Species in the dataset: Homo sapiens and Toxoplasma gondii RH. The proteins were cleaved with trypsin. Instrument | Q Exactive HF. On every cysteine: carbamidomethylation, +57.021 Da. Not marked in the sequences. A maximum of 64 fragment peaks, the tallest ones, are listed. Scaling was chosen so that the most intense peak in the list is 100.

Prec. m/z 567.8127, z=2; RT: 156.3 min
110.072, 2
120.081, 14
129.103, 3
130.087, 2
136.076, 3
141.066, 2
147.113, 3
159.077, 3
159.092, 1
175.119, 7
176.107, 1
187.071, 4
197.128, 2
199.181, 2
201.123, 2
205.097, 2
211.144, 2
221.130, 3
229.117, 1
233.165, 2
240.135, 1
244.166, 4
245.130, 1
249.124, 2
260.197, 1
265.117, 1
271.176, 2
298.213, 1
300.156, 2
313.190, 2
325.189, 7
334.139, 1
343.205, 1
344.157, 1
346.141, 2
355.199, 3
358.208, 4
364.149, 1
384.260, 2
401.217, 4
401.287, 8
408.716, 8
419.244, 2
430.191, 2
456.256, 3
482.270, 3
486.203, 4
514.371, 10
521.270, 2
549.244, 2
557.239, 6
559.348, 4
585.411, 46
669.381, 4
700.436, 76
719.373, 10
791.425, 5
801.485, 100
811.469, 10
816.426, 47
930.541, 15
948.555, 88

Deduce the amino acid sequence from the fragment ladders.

Converting the precursor at m/z 567.8127 (2+) to neutral mass gives 1133.611 Da.

y series, reading in from the C-terminus, initial value water plus a proton (19.018):
y1 175.119: +156.101 = R
y3 401.287: +226.168 = perhaps L/I + L/I
y4 514.371: +113.084 = L/I
y5 585.411: +71.040 = A
y6 700.436: +115.025 = D
y7 801.485: +101.049 = T
y8 948.555: +147.070 = F
The last y ion falls 186.06 short of MH+, which corresponds to a gap, perhaps W, or A + D, or E + G

b series, read from the N-terminus, starting from a proton (1.007):
b(n) 187.071: +186.064 = a gap, perhaps W, or A + D, or E + G
b(n) 334.139: +147.068 = F

From these steps alone: [gap 186.064]FTDAL[gap 226.168]R. Mass does not tell L from I, so L stands for either.

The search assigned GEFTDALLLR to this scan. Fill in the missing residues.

- GE: calculated 186.064, observed 186.064
- LL: calculated 226.168, observed 226.168
Peptide mass: 1133.608 Da (calculated).

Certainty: 99%
Peak identities:
120.081 F immonium
159.077 a2
175.119 y1
187.071 b2
221.130 internal FT-CO
249.124 internal FT
271.176 y2-NH3
298.213 internal ALL
300.156 internal DAL
334.139 b3
346.141 internal FTD-H2O
364.149 internal FTD
384.260 y3-NH3
401.287 y3
514.371 y4
585.411 y5
700.436 y6
801.485 y7
930.541 y8-H2O
948.555 y8